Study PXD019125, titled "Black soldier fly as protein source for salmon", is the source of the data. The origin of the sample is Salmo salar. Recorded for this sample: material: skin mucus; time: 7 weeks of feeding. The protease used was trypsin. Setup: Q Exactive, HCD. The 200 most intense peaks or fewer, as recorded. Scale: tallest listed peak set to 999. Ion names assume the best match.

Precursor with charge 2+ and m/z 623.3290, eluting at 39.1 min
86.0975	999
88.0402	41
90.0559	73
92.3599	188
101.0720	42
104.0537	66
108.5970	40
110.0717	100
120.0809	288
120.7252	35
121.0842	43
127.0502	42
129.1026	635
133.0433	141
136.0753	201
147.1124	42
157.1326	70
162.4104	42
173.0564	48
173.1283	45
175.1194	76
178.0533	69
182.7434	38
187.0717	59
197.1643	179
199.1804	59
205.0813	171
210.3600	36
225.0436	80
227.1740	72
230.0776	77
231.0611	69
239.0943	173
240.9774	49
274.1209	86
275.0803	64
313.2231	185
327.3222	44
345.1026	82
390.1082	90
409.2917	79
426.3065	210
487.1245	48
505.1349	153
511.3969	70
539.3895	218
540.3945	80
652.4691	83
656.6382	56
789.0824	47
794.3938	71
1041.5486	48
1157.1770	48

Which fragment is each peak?
y1 +A = 90.0559; y2 +D = 205.0813; b3 +KAL = 313.2231; b4 +L = 426.3065; b5 +L = 539.3895; b6 +L = 652.4691; y2-H2O = 187.0717; a5 = 511.3969; internal GGD = 230.0776; internal C(cam)GG = 275.0803; internal GGDD = 345.1026; internal C(cam)GGD = 390.1082; imm L/I = 86.0975; imm D = 88.0402; imm C(cam) = 133.0433; b5 13C = 540.3945

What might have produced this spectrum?
KALLLLC(cam)GGDDA (almost certain)